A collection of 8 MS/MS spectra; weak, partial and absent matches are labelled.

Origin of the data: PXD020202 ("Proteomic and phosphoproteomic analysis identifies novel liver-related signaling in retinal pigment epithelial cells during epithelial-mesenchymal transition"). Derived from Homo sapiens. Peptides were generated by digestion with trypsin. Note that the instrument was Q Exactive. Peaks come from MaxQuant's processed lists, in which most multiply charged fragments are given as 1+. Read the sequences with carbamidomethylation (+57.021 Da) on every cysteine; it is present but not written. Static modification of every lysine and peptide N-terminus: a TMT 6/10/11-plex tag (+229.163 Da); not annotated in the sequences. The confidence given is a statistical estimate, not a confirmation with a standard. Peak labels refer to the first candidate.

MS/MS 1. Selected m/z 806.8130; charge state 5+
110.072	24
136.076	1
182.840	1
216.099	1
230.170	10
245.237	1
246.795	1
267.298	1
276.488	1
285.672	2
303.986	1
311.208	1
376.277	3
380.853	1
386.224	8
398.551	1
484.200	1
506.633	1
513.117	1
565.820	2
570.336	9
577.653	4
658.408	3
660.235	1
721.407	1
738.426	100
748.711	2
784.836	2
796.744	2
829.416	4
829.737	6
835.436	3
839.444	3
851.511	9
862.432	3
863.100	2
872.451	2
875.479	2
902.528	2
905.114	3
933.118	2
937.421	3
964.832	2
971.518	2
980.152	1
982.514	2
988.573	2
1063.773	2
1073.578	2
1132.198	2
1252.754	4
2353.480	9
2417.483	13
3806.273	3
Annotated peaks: imm. H 110.072 | tag ion 230.170 | y6²⁺ 285.672 | b2-H3PO4 386.224 | b2 484.200 | y6 570.336 | y8 738.426 | b6-H3PO4 839.444 | y9 851.511 | b6 937.421 | y10 988.573
What it could be:
1) SS(ph)PQLDPLRKS(ph)PTMEQAVQTASAHLPAPAAVGR [20%]
2) SS(ph)PQLDPLRKSPTMEQAVQTAS(ph)AHLPAPAAVGR [10%]
3) S(ph)SPQLDPLRKS(ph)PTMEQAVQTASAHLPAPAAVGR [10%]
4) SS(ph)PQLDPLRKSPTMEQAVQT(ph)ASAHLPAPAAVGR [5%]
Positional isomers that this scan does not fully resolve.

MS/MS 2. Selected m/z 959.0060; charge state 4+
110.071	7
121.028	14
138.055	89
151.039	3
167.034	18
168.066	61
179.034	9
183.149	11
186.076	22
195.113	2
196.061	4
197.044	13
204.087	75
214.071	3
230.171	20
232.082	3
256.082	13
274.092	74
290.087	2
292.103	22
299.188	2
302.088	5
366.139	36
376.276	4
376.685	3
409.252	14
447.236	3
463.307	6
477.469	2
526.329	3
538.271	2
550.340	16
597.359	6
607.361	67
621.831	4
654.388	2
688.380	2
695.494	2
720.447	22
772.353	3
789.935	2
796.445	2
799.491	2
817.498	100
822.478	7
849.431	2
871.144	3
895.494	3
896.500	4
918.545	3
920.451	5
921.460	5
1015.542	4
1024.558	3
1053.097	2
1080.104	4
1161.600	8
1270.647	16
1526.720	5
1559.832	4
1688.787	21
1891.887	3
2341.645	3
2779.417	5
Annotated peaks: imm. H 110.071 | tag ion 230.171 | b4-H3PO4²⁺ 299.188 | y1 376.276 | b5²⁺ 376.685 | y6²⁺ 409.252 | y2 463.307 | b3-H3PO4 526.329 | y3 550.340 | y4 607.361 | b5-H3PO4 654.388 | y5 720.447 | y6-H2O 799.491 | y6 817.498 | b7-H3PO4 822.478 | y7 918.545 | b7 920.451 | b7 M+1 921.460 | b11 1270.647
What it could be:
1) RAS(ph)AGPAPGPVVTAEGLHPSLPSPTGNSTPLGSSK [90%]
Calculated monoisotopic mass: 3831.9926 Da

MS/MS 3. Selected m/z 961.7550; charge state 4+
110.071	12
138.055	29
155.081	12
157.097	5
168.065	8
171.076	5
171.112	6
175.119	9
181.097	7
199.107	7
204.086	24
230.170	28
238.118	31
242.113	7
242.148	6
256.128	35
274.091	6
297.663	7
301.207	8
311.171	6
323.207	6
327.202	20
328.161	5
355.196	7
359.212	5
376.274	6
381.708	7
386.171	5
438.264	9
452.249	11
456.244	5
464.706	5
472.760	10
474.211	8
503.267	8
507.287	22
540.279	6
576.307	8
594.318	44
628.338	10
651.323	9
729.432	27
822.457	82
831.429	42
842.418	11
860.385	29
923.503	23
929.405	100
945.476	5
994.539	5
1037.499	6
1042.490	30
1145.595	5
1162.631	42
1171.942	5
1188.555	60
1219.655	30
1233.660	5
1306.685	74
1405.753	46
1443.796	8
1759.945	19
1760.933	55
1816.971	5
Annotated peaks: imm. H 110.071 | int. PG 155.081 | int. GV 157.097 | int. LG 171.112 | y1 175.119 | int. TP-H2O 181.097 | int. TP 199.107 | tag ion 230.170 | int. SPA-H2O 238.118 | int. SPG 242.113 | int. LQ 242.148 | int. SPA 256.128 | b4-H3PO4²⁺ 297.663 | b1 301.207 | int. AVSP 355.196 | b6-H3PO4²⁺ 381.708 | b5-H2O²⁺ 386.171 | b2 438.264 | b7²⁺ 474.211 | b3-H3PO4 507.287 | b4-H3PO4 594.318 | b10²⁺ 651.323 | y7 822.457 | b6 860.385 | y8 923.503 | b7-H2O 929.405 | y9 994.539 | b8-H2O 1042.490 | y11-NH3 1145.595 | y11 1162.631 | b9 1188.555 | y12 1219.655 | y13 1306.685 | y14 1405.753 | y18 1759.945
What it could be:
1) AHS(ph)SPASLQLGAVSPGTLTPTGVVSGPAATPTAQHLR [50%]
2) AHSS(ph)PASLQLGAVSPGTLTPTGVVSGPAATPTAQHLR [40%]
Positional isomers that this scan does not fully resolve.

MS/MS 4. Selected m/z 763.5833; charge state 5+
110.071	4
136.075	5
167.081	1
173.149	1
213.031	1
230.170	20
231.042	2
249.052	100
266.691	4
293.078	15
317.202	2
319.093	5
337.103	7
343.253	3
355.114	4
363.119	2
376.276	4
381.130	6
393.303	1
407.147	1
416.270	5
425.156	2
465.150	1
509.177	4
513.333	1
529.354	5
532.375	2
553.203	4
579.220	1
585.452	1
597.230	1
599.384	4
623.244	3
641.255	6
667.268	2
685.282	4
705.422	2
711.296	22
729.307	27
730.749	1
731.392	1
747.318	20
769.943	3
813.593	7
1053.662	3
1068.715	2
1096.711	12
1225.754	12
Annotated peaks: imm. H 110.071 | imm. Y 136.075 | tag ion 230.170 | b1 343.253 | b9²⁺ 705.422 | b10²⁺ 769.943 | b3 813.593 | a6 1068.715 | b6 1096.711 | b7 1225.754
What it could be:
1) LLKPGEEPSEY(ph)TDEEDTKDHNKQD [40%]
2) LLKPGEEPSEYT(ph)DEEDTKDHNKQD [25%]
3) LLKPGEEPSEYTDEEDT(ph)KDHNKQD [25%]
Positional isomers that this scan does not fully resolve.

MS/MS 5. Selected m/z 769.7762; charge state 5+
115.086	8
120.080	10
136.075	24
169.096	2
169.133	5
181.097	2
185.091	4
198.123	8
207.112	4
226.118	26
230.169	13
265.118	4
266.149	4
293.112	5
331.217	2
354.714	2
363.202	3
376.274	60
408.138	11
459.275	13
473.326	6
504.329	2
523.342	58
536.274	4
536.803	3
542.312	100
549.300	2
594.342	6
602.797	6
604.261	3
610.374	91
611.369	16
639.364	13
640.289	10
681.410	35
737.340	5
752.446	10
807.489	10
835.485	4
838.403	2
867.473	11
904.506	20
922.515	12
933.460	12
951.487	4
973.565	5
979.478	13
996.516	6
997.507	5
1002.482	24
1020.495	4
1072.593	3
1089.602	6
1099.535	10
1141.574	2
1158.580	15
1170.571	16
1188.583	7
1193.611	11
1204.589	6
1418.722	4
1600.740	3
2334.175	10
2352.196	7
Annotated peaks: imm. F 120.080 | imm. Y 136.075 | int. PA 169.096 | int. SP 185.091 | int. PQ-CO 198.123 | int. PQ 226.118 | tag ion 230.169 | int. YE-CO 265.118 | int. PAP 266.149 | int. YE 293.112 | b1 331.217 | y1 376.274 | int. YED 408.138 | b2 459.275 | y2 523.342 | b3-H3PO4 542.312 | int. PPVSPA 549.300 | int. PVYED 604.261 | y3 610.374 | b4-H3PO4 639.364 | b3 640.289 | y4 681.410 | b4 737.340 | y5 752.446 | b6-H3PO4 835.485 | y6 867.473 | b7-H3PO4 922.515 | b6 933.460 | y7 996.516 | b7-H2O 1002.482 | b7 1020.495 | b8-H2O 1099.535 | y8-H2O 1141.574 | b9-H2O 1170.571 | b9 1188.583 | y19-H3PO4 2334.175
What it could be:
1) TQT(ph)PPVSPAPQPTEERLPSS(ph)PVYEDAASFK [70%]
2) TQT(ph)PPVSPAPQPTEERLPS(ph)SPVYEDAASFK [15%]
3) TQT(ph)PPVSPAPQPT(ph)EERLPSSPVYEDAASFK [10%]
Positional isomers that this scan does not fully resolve.

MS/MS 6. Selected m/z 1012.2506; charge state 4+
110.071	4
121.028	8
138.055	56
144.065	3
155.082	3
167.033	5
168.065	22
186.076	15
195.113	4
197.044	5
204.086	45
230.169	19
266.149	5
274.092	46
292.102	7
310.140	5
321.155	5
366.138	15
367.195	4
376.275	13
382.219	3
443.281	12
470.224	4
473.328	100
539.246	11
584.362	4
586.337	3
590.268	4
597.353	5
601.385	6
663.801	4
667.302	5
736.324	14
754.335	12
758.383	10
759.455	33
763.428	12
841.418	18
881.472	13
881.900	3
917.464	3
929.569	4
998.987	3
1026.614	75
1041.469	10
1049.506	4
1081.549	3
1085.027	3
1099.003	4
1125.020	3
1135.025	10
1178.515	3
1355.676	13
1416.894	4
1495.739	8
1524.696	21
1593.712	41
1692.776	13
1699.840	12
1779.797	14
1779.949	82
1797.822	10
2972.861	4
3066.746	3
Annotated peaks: imm. H 110.071 | int. PG 155.082 | int. PP 195.113 | tag ion 230.169 | int. APP 266.149 | int. PPAT 367.195 | y1 376.275 | int. PTEAA 470.224 | y2 473.328 | int. PPATGD 539.246 | y3-NH3 584.362 | b4-H3PO4 586.337 | y3 601.385 | b11-NH3²⁺ 754.335 | y5 759.455 | y16-H2O²⁺ 881.472 | y7 929.569 | y8 1026.614 | b7 1041.469 | b19-H3PO4²⁺ 1085.027 | b19-H2O²⁺ 1125.020 | b10-H3PO4 1355.676 | b11 1524.696 | b12-H2O 1593.712 | b13-H2O 1692.776 | b14-H3PO4 1699.840 | b14-H2O 1779.797 | y16 1779.949 | b14 1797.822
What it could be:
1) TSS(ph)VVEEHFQASVSPTEAAPPATGDQSPGLGTQPK [50%]
2) TS(ph)SVVEEHFQASVSPTEAAPPATGDQSPGLGTQPK [30%]
3) T(ph)SSVVEEHFQASVSPTEAAPPATGDQSPGLGTQPK [10%]
Positional isomers that this scan does not fully resolve.

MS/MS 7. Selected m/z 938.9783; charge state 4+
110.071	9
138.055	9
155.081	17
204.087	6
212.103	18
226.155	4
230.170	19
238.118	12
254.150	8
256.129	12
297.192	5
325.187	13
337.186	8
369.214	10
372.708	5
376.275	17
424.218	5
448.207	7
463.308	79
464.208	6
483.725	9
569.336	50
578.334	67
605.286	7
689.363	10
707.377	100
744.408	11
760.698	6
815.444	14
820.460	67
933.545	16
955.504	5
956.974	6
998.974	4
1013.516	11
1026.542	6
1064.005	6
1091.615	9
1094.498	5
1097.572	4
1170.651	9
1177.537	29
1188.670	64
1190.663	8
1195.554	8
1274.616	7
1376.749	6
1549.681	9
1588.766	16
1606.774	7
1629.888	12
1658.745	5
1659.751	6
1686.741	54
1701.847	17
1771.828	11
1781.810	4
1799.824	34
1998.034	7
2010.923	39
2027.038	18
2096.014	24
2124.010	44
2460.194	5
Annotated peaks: imm. H 110.071 | int. PG 155.081 | int. PN 212.103 | tag ion 230.170 | int. PGT-H2O 238.118 | int. PGV 254.150 | int. PGT 256.129 | int. LPN 325.187 | int. PGTL 369.214 | y1 376.275 | int. QTPP 424.218 | b5²⁺ 448.207 | y2 463.308 | b6²⁺ 483.725 | b3-H3PO4 569.336 | y3 578.334 | int. PPCHL 605.286 | y4-H2O 689.363 | y4 707.377 | y14²⁺ 815.444 | y5 820.460 | y6 933.545 | b15-H3PO4²⁺ 956.974 | b16-H3PO4²⁺ 1013.516 | y8 1091.615 | b7 1094.498 | b8-H3PO4 1097.572 | y9-H2O 1170.651 | b8-H2O 1177.537 | y9 1188.670 | b8 1195.554 | y11 1376.749 | b11 1549.681 | b12-H3PO4 1588.766 | y14 1629.888 | a12 1658.745 | a12 M+1 1659.751 | b12 1686.741 | b13-H3PO4 1701.847 | a13 1771.828 | b13-H2O 1781.810 | b13 1799.824 | b15 2010.923 | a16 2096.014 | b16 2124.010 | b20-H2O 2460.194
What it could be:
1) RNS(ph)PMAQTPPCHLPNIPGVTSPGTLIEDSK [99%]
Calculated monoisotopic mass: 3751.8833 Da

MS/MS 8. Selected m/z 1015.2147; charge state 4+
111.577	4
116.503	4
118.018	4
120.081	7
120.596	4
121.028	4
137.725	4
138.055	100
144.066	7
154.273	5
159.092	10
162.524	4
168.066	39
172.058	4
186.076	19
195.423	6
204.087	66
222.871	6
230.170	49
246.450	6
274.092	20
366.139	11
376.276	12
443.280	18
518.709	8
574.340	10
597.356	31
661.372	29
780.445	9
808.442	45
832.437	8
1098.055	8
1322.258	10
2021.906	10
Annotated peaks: imm. F 120.081 | imm. W 159.092 | tag ion 230.170 | y1 376.276 | b4 574.340 | b5 661.372 | a6 780.445 | b6 808.442 | y11-NH3²⁺ 832.437 | y15²⁺ 1098.055
What it could be:
1) STGVSFWT(ph)QDSDENEQEQQSDTEEGSNKK [20%]
2) STGVSFWTQDS(ph)DENEQEQQSDTEEGSNKK [15%]
3) STGVSFWTQDSDENEQEQQSDTEEGS(ph)NKK [10%]
4) STGVSFWTQDSDENEQEQQS(ph)DTEEGSNKK [10%]
Positional isomers that this scan does not fully resolve.